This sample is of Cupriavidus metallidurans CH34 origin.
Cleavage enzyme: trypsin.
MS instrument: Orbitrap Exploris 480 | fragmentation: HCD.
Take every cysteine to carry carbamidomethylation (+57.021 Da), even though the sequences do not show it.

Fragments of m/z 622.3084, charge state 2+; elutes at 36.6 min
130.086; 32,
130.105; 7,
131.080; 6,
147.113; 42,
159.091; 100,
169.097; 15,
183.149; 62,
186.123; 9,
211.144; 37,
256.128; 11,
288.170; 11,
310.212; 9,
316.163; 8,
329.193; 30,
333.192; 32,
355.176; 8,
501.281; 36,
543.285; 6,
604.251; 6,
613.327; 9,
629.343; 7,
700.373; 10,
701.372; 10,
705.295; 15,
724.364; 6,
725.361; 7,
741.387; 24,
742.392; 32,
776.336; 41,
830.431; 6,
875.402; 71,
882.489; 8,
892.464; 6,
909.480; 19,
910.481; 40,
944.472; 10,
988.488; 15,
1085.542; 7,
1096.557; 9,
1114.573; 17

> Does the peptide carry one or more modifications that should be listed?
No reportable modification.

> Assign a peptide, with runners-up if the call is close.
SAPIVATCDGPR - confident

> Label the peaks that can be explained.
- 131.080: a2
- 256.128: b3
- 310.212: internal-PIV
- 329.193: y3
- 604.251: y5
- 705.295: y6
- 776.336: y7
- 875.402: y8
- 988.488: y9
- 1085.542: y10
Likely interfering peptide: KGLNEAGAPAWK [z=2] - y1 147.113, b2 186.123, y2 333.192, y4 501.281, b6 613.327, y6 629.343, y7 700.373, b8 741.387, b10 909.480